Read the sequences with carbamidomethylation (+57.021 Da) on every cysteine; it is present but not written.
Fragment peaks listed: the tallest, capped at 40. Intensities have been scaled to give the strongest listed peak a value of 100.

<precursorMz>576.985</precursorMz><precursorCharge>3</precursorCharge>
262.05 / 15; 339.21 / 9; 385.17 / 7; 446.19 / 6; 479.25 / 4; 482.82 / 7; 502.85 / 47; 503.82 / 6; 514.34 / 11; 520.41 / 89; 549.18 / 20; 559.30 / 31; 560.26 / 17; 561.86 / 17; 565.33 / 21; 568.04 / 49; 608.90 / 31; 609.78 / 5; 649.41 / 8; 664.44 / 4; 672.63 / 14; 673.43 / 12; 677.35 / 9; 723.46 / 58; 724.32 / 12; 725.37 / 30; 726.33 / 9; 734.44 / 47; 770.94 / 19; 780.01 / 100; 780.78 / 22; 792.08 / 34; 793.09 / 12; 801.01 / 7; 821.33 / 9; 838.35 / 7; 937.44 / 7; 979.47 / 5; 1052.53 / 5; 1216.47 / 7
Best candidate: GILTKPDLVDKGTEDK (confidence 99%)
Modifications: none
Formula: C75H129N19O27
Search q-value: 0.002
Protein match: Interferon-induced GTP-binding protein Mx1 (MX1, P20591)
Position in protein: 244-259
Observed mass: 1727.933 Da
Explained peaks:
262.05 / 15 y(2)+; 339.21 / 9 y(6)++; 385.17 / 7 b(4)+; 446.19 / 6 y(8)++; 479.25 / 4 ?; 482.82 / 7 y(13)+++; 502.85 / 47 y(9)++; 503.82 / 6 ?; 514.34 / 11 ?; 520.41 / 89 y(14)+++; 549.18 / 20 y(5)+; 559.30 / 31 ?; 560.26 / 17 ?; 561.86 / 17 ?; 565.33 / 21 ?; 568.04 / 49 ?; 608.90 / 31 y(11)++; 609.78 / 5 ?; 649.41 / 8 ?; 664.44 / 4 ?; 672.63 / 14 y(12)++; 673.43 / 12 ?; 677.35 / 9 y(6)+; 723.46 / 58 y(13)++; 724.32 / 12 ?; 725.37 / 30 b(7)+; 726.33 / 9 b(7)+ M+1; 734.44 / 47 b(14)++; 770.94 / 19 y(14)-H2O++; 780.01 / 100 y(14)++; 780.78 / 22 ?; 792.08 / 34 b(15)++; 793.09 / 12 ?; 801.01 / 7 ?; 821.33 / 9 ?; 838.35 / 7 b(8)+; 937.44 / 7 b(9)+; 979.47 / 5 ?; 1052.53 / 5 b(10)+; 1216.47 / 7 y(11)+

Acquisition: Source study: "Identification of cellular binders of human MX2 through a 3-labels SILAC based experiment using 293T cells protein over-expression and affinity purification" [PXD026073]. Sample species: Homo sapiens. The sample: strain: 293T; material: cell lysate; extract: streptavidin affinity purification. enzyme=trypsin. The mass spectrometer used for acquisition was LTQ Orbitrap Velos. Expect fragment mass errors of up to 0.5 m/z.